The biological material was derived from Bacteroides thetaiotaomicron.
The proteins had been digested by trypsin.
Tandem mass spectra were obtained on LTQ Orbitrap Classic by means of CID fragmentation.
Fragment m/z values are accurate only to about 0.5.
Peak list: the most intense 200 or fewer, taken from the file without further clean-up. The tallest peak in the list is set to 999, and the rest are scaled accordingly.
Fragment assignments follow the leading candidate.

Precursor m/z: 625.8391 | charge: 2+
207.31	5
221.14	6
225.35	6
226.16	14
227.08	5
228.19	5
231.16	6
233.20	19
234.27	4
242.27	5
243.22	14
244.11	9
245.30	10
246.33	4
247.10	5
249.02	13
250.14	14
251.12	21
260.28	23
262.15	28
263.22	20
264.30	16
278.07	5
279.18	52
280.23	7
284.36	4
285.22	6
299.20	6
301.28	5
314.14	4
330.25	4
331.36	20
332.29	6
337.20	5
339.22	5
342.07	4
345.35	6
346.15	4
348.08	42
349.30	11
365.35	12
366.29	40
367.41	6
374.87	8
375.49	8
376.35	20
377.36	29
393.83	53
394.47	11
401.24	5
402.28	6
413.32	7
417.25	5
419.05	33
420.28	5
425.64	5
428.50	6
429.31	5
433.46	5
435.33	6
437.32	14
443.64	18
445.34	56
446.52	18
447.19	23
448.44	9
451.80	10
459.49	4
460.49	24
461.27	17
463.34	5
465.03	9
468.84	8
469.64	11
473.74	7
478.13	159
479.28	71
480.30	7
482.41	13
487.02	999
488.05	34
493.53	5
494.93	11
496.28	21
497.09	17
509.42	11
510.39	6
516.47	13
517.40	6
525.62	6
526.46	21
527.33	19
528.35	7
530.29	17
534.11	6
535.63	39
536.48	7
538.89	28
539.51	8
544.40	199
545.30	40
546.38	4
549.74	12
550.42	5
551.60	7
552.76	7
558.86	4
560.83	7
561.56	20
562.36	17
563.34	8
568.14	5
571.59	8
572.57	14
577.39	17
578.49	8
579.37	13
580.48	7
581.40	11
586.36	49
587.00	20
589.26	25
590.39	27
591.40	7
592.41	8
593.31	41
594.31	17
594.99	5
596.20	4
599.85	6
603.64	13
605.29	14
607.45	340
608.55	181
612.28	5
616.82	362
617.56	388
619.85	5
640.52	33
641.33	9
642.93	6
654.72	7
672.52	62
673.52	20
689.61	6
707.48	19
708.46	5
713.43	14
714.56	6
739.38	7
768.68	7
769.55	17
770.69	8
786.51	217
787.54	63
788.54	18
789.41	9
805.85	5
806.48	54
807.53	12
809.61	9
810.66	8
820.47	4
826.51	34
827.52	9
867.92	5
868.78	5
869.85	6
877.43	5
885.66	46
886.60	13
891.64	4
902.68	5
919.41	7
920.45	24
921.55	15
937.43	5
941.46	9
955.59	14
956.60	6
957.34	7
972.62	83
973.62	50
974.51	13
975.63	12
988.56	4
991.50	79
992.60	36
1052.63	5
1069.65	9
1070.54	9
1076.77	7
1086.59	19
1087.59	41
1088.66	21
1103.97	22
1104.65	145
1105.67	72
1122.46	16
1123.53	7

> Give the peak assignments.
260.28 -> y(2) | 331.36 -> y(3) | 445.34 -> y(4) | 544.40 -> y(5) | 672.52 -> y(6) | 786.51 -> y(7) | 393.83 -> y(7)^2+ | 885.66 -> y(8) | 972.62 -> y(9) | 487.02 -> y(9)^2+ | 279.18 -> b(2) | 366.29 -> b(3) | 806.48 -> b(7) | 920.45 -> b(8) | 991.50 -> b(9) | 1104.65 -> b(10) | 478.13 -> y(9)-H2O^2+ | 348.08 -> b(3)-H2O | 447.19 -> b(4)-H2O | 251.12 -> a(2) | 616.82 -> parent-H2O^2+ | 367.41 -> b(3) 13C | 446.52 -> y(4) 13C | 545.30 -> y(5) 13C | 673.52 -> y(6) 13C | 787.54 -> y(7) 13C | 807.53 -> b(7) 13C | 886.60 -> y(8) 13C | 921.55 -> b(8) 13C | 992.60 -> b(9) 13C | 1105.67 -> b(10) 13C

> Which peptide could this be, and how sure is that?
YDSVNKVNAIK
Probability correct: 99%

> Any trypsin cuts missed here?
It contains 1, located after K6.

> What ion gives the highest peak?
It is y(9)^2+ at m/z 487.02: the last 9 residues (SVNKVNAIK), charge 2+.

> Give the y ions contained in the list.
y2, y3, y4, y5, y6, y7, y8 and y9.